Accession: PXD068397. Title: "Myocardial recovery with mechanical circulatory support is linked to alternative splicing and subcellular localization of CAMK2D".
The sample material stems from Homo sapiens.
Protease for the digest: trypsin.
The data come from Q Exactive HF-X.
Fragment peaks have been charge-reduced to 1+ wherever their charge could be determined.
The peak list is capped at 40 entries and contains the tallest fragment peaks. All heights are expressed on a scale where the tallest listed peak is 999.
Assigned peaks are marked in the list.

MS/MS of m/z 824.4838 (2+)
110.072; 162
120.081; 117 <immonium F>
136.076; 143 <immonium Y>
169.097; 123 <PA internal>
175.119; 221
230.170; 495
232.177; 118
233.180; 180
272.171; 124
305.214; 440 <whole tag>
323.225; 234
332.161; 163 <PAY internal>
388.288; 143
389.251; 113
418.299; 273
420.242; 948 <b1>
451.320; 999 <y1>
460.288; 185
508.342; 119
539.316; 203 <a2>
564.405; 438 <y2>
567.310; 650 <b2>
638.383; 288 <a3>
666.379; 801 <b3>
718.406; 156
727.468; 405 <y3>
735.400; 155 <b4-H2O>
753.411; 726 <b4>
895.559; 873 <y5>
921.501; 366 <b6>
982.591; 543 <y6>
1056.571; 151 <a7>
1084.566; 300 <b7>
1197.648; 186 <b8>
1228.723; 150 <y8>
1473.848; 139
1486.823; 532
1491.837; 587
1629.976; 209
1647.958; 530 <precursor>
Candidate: [TMTpro]-DFVSPAYLK[TMTpro] (confident, 99%)
Cleavages seen: 7 of 8 | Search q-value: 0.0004 | Organism: Homo sapiens | Precursor neutral mass: 1646.953 Da | Order not shown by the fragments: P5-A6